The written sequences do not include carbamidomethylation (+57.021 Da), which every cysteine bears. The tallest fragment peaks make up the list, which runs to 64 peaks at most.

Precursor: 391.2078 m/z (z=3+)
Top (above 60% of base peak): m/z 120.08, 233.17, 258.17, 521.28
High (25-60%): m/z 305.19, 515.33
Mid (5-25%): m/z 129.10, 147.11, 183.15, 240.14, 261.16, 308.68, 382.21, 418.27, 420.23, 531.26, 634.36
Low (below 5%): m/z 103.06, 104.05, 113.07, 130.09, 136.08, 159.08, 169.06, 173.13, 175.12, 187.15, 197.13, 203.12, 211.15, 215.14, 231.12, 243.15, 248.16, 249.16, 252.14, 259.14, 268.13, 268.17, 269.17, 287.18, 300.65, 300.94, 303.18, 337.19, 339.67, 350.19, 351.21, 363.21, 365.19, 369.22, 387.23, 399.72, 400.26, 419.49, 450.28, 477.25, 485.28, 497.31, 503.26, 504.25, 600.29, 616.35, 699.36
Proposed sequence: EIMVVSNHSR - fairly confident, 90%
Calculated monoisotopic mass: 1170.5815 Da; Precursor mass error: +17.1 ppm; Matched intensity: 3%; Bonds covered: 4 of 9; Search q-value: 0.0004; Species: Brochothrix thermosphacta; Observed mass: 1170.602 Da; Stretches of unproven order: E1-M3, S6-S9
Matched peaks: 175.12: y1, 600.29: y5, 300.65: y5^2, 699.36: y6, 350.19: y6^2, 399.72: y7^2, 215.14: a2, 104.05: Imm-M
Likely interfering peptide: FLTGSTR/2 at m/z 391.22, with 261.16: b2, 363.21: y3, 420.23: y4, 521.28: y5, 634.36: y6

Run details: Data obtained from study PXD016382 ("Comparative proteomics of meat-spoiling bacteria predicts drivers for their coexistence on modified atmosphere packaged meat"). Sample conditions: material: bacterial cells; medium: meat simulation medium; time: exponential growth phase. The peptides come from proteins digested with trypsin. Instrument: Q Exactive HF-X, HCD.